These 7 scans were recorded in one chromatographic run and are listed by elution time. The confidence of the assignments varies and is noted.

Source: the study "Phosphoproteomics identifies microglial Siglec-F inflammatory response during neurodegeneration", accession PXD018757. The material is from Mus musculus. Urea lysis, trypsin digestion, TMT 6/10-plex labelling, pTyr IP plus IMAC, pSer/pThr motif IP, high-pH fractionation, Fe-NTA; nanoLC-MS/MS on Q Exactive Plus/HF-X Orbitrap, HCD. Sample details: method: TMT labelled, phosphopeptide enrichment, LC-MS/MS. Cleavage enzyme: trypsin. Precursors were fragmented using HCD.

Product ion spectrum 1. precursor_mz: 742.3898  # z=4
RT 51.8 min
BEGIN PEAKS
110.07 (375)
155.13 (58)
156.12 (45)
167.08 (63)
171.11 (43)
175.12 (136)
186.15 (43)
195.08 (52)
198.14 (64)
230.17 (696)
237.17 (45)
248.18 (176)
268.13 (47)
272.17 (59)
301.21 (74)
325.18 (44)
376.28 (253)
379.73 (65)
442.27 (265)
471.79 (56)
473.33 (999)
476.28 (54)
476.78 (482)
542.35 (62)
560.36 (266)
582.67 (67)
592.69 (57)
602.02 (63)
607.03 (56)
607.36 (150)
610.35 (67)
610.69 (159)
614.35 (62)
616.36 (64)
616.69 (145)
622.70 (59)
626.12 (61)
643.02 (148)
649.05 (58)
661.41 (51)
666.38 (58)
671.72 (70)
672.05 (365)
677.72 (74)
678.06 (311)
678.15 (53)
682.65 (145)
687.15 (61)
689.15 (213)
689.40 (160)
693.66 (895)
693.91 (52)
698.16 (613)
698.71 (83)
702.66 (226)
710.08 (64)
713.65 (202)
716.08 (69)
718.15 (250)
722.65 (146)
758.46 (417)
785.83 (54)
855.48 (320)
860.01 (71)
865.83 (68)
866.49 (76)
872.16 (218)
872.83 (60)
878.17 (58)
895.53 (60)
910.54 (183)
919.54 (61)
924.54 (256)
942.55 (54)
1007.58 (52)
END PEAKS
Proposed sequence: [TMT6plex]-AQGQIRS[Phospho]PTK[TMT6plex]THT[Phospho]PSPTSPK[TMT6plex] 0.45 / [TMT6plex]-AQGQIRS[Phospho]PTK[TMT6plex]THTPS[Phospho]PTSPK[TMT6plex] 0.20 / [TMT6plex]-AQGQIRS[Phospho]PTK[TMT6plex]T[Phospho]HTPSPTSPK[TMT6plex] 0.10 / [TMT6plex]-AQGQIRS[Phospho]PT[Phospho]K[TMT6plex]THTPSPTSPK[TMT6plex] 0.10 / another sequence or form 0.15
The site of the modification is ambiguous.
Ions assigned for the first candidate: immonium H 110.07; whole tag 230.17; y2++ 237.17; y3-NH3++ 272.17; b1 301.21; y1 376.28; y5++ 379.73; b6++ 442.27; y2 473.33; b7-H3PO4++ 476.78; y3-H2O 542.35; y3 560.36; b4 614.35; y4 661.41; y5 758.46; y7-H2O 924.54; y7 942.55

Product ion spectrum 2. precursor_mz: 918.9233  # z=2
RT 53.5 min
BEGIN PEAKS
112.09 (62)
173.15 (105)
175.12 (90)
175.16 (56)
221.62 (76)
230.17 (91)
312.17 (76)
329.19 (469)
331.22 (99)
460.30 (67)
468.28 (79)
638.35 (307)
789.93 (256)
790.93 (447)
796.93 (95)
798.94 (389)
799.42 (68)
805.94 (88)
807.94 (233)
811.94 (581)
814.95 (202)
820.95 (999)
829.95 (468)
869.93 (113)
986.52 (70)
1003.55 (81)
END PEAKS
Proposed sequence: [TMT6plex]-THTS[Phospho]PPRAPSS[Phospho]PGR 0.75 / [TMT6plex]-THT[Phospho]SPPRAPSS[Phospho]PGR 0.05 / [TMT6plex]-THTS[Phospho]PPRAPS[Phospho]SPGR 0.05 / another sequence or form 0.15
The site of the modification is ambiguous.
Ions assigned for the first candidate: immonium R-NH3 112.09; y1 175.12; whole tag 230.17; y3-NH3 312.17; y3 329.19; b1 331.22; b2 468.28; b4-H3PO4 638.35; parent-H3PO4++ 869.93; y10-H3PO4 1003.55

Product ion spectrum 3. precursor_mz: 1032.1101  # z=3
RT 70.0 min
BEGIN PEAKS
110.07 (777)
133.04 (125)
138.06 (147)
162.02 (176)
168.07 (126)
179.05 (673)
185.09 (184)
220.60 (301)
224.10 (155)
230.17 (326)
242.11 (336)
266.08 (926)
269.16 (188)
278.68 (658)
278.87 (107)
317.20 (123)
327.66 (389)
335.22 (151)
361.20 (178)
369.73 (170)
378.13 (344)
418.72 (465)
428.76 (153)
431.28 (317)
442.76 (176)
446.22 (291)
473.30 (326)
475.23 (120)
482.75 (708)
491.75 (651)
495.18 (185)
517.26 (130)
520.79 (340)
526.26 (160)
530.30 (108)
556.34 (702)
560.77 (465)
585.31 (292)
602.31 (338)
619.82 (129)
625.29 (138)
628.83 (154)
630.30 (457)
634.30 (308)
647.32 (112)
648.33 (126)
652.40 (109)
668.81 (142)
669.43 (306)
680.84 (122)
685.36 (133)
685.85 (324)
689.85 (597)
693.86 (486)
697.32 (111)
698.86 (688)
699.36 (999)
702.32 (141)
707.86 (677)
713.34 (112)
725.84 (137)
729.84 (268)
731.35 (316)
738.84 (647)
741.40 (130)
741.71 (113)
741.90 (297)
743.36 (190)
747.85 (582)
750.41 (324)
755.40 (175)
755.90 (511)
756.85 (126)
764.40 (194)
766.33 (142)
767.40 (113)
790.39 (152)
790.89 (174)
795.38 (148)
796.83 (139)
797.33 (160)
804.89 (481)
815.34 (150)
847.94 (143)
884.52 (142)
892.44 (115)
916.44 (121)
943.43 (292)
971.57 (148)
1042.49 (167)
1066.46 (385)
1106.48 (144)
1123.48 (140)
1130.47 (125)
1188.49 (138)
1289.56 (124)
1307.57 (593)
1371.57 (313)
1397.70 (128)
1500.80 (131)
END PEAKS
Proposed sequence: [TMT6plex]-SRT[Phospho]LS[Phospho]QSSESGTLPSGPPGHTM[Oxidation]EVSC[Carbamidomethyl] 0.55 / [TMT6plex]-SRT[Phospho]LSQS[Phospho]SESGTLPSGPPGHTM[Oxidation]EVSC[Carbamidomethyl] 0.30 / [TMT6plex]-SRT[Phospho]LSQSS[Phospho]ESGTLPSGPPGHTM[Oxidation]EVSC[Carbamidomethyl] 0.10
The site of the modification is ambiguous.
Ions assigned for the first candidate: immonium H 110.07; immonium C(cam) 133.04; y1 179.05; internal PSG-H2O 224.10; whole tag 230.17; internal PSG 242.11; y2 266.08; b3-H3PO4++ 278.68; b1 317.20; b3++ 327.66; b4-H3PO4++ 335.22; internal TM[Oxidation]E 378.13; b5-H3PO4++ 418.72; b2 473.30; b6-H3PO4++ 482.75; b7-H3PO4++ 526.26; b3-H3PO4 556.34; b9-H3PO4++ 634.30; b4-H3PO4 669.43; b12-H3PO4++ 756.85; b4 767.40; b12-H2O++ 796.83; b12-NH3++ 797.33; y7-CH4SO 815.34; y10-CH4SO 1066.46; y11-CH4SO 1123.48; y10 1130.47; y13-CH4SO 1307.57; y13 1371.57

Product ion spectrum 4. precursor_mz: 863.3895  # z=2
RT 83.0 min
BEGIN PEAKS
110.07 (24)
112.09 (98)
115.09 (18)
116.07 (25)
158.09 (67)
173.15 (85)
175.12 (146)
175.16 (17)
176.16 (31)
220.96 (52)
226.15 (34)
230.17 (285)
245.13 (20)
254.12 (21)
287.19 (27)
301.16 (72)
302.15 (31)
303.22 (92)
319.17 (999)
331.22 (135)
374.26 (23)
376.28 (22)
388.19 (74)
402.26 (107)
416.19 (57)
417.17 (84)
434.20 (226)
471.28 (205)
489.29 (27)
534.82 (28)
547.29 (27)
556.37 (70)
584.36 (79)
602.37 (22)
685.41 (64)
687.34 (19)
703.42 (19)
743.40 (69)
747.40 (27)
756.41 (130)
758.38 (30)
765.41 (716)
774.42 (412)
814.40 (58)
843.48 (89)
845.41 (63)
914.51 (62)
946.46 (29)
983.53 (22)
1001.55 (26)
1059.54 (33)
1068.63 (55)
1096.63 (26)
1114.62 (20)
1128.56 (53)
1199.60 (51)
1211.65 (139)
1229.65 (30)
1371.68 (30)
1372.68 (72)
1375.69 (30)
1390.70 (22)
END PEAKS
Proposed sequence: [TMT6plex]-TAS[Phospho]LTSAAS[Phospho]IDGSR 0.85 / [TMT6plex]-TASLT[Phospho]SAAS[Phospho]IDGSR 0.05
The site of the modification is ambiguous.
Calculated mass: 1724.7586 Da
Explained intensity: 56%
Ions assigned for the first candidate: immonium R-NH3 112.09; y1-NH3 158.09; y1 175.12; whole tag 230.17; y2-NH3 245.13; y3-H2O 301.16; y3-NH3 302.15; a1 303.22; y3 319.17; b1 331.22; a2 374.26; b2 402.26; y4-H2O 416.19; y4-NH3 417.17; y4 434.20; b3-H3PO4 471.28; y5 547.29; b4-H3PO4 584.36; b5-H3PO4 685.41; y7-H3PO4 687.34; y8-H3PO4 758.38; parent-H3PO4++ 814.40; b7-H3PO4 843.48; y9-H3PO4 845.41; b8-H3PO4 914.51; y10-H3PO4 946.46; y11-H3PO4 1059.54

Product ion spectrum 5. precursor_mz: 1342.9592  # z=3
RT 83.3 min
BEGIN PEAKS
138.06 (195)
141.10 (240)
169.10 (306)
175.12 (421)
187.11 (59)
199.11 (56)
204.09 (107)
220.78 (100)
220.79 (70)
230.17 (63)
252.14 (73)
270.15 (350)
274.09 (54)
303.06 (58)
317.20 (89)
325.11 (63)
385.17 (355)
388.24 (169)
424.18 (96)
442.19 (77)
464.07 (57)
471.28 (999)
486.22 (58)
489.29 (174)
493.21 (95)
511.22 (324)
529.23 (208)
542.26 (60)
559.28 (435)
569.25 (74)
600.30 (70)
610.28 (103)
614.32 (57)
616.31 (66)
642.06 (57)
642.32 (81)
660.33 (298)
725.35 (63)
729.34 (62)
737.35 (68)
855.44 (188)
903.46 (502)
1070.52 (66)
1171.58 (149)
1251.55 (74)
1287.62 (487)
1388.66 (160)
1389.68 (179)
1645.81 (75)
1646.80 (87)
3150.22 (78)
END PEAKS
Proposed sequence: [TMT6plex]-SAT[Phospho]PATDGSATPATDGSVTPATDGSITPATDGSVTPATDR 0.85 / another sequence or form 0.15
Calculated mass: 4025.8429 Da
Explained intensity: 74%
Ions assigned: internal PA-CO 141.10; internal PA 169.10; y1 175.12; internal SV 187.11; internal TP 199.11; whole tag 230.17; internal PAT-H2O 252.14; internal PAT 270.15; b1 317.20; internal PATD 385.17; b2 388.24; internal PATDG 442.19; b3-H3PO4 471.28; internal PATDGS 529.23; y5-NH3 542.26; y5 559.28; b3 569.25; y6-H2O 642.32; y6 660.33; b5 737.35; b7-H3PO4 855.44; y9 903.46; b10-H3PO4 1070.52; b11-H3PO4 1171.58; b11-H2O 1251.55; y13 1287.62; y14 1388.66; y17 1645.81; y17 M+1 1646.80

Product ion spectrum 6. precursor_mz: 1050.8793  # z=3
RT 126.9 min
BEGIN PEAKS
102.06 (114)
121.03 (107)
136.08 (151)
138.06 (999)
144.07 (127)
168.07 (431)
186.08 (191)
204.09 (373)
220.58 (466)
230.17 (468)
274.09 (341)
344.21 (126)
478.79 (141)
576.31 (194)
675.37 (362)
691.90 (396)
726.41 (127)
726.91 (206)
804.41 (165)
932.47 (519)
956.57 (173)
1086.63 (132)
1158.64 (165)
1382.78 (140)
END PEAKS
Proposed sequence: [TMT6plex]-NMTVEQLLTGSPTS[Phospho]PTVEPEK[TMT6plex]PTR 0.85 / another sequence or form 0.15
Calculated mass: 3149.6085 Da
Explained intensity: 50%
Ions assigned: immonium E 102.06; whole tag 230.17; b1 344.21; y6++ 478.79; b3 576.31; b4 675.37; y10++ 691.90; y11-H3PO4++ 726.41; y11-H3PO4++ M+1 726.91; b5 804.41; b6 932.47; y6 956.57; b8 1158.64; y10 1382.78

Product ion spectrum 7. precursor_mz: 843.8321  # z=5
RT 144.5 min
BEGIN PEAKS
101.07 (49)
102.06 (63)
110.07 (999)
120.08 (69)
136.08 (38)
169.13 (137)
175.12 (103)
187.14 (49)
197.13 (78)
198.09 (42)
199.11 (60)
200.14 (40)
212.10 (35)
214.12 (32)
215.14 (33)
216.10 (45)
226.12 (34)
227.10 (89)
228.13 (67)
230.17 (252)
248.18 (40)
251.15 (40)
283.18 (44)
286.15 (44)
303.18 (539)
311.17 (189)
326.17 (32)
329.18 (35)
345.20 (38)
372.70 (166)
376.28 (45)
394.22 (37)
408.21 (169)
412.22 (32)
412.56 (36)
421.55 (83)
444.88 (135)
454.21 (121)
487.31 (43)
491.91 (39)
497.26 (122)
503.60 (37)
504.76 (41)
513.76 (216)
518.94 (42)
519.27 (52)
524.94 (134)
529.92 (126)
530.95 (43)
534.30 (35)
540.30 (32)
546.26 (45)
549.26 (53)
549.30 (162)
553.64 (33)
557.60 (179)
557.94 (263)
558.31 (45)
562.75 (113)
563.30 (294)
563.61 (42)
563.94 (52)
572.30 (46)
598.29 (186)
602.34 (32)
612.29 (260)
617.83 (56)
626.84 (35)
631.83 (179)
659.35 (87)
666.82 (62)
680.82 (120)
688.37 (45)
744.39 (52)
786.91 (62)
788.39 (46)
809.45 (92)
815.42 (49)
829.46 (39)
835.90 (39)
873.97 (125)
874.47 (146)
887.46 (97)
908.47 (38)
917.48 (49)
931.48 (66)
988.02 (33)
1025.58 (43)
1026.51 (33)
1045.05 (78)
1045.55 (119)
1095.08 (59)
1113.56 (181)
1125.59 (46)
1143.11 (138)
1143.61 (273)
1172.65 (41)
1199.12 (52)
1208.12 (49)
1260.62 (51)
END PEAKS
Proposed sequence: [TMT6plex]-DRSSS[Phospho]APNVHINTIEPVNIDEK[TMT6plex]FPEVELQDQR 0.35 / [TMT6plex]-DRSS[Phospho]SAPNVHINTIEPVNIDEK[TMT6plex]FPEVELQDQR 0.35 / [TMT6plex]-DRS[Phospho]SSAPNVHINTIEPVNIDEK[TMT6plex]FPEVELQDQR 0.25
The site of the modification is ambiguous.
Ions assigned for the first candidate: immonium Q 101.07; immonium E 102.06; immonium H 110.07; immonium F 120.08; internal PV-CO 169.13; y1 175.12; internal TI-CO 187.14; internal PV 197.13; internal NT-H2O 198.09; internal EP-CO 199.11; internal IN-CO 200.14; internal PN 212.10; internal NV 214.12; internal TI 215.14; internal NT 216.10; internal EP 227.10; internal IN 228.13; whole tag 230.17; b2++ 251.15; y2-NH3 286.15; y2 303.18; internal PNV 311.17; internal EPV 326.17; b4-H2O++ 329.18; b1 345.20; b5-H3PO4++ 372.70; b6-H3PO4++ 408.21; b10+++ 454.21; internal EK[TMT6plex] 487.31; b11+++ 491.91; b8-H3PO4++ 513.76; b12+++ 529.92; y4 546.26; b8++ 562.75; b9-H3PO4++ 563.30; b13+++ 563.61; b13+++ M+1 563.94; internal DEK[TMT6plex] 602.34; b9++ 612.29; b10-H3PO4++ 631.83; y5 659.35; b10++ 680.82; b11-H3PO4++ 688.37; b5-H3PO4 744.39; y6 788.39; y11++ 809.45; b6-H3PO4 815.42; b13-H2O++ 835.90; y12++ 873.97; y12++ M+1 874.47; y7 887.46; y13++ 931.48; y14++ 988.02; b8-H3PO4 1026.51; y15++ 1045.05; y15++ M+1 1045.55; y9 1113.56; b9-H3PO4 1125.59; y17++ 1143.11; y17++ M+1 1143.61; y18-NH3++ 1199.12; y10 1260.62